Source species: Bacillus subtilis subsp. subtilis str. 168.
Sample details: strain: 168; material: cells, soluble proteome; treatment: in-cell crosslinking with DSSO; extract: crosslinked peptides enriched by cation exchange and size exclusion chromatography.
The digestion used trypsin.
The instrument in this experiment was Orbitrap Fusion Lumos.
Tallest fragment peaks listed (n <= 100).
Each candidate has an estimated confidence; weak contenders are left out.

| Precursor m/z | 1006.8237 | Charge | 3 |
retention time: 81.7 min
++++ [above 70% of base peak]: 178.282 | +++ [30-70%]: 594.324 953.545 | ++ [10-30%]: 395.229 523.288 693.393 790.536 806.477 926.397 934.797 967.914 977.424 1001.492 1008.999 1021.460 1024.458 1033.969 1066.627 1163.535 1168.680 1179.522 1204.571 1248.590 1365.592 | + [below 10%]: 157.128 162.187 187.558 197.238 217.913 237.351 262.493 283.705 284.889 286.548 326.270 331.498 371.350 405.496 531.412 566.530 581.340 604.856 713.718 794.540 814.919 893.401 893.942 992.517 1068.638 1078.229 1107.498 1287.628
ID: TEFRETEQSAADLDEETLFLVAQTFK (confidence 90%)
Calculated monoisotopic mass: 3017.4506 Da
Cleavages seen: 12 of 25
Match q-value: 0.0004
Residues whose order the peaks leave open: T1-E7, S9-A10, A11-D12, L13-E16, T24-K26
Peaks accounted for:
m/z 395.229: y3
m/z 523.288: y4
m/z 594.324: y5
m/z 693.393: y6
m/z 806.477: y7
m/z 893.401: b7
m/z 926.397: b16++
m/z 953.545: y8
m/z 967.914: b17-H2O++
m/z 1021.460: b8
m/z 1024.458: b18-H2O++
m/z 1066.627: y9
m/z 1163.535: b20++
m/z 1179.522: b10
m/z 1204.571: b21-NH3++
m/z 1248.590: b22++
m/z 1365.592: b12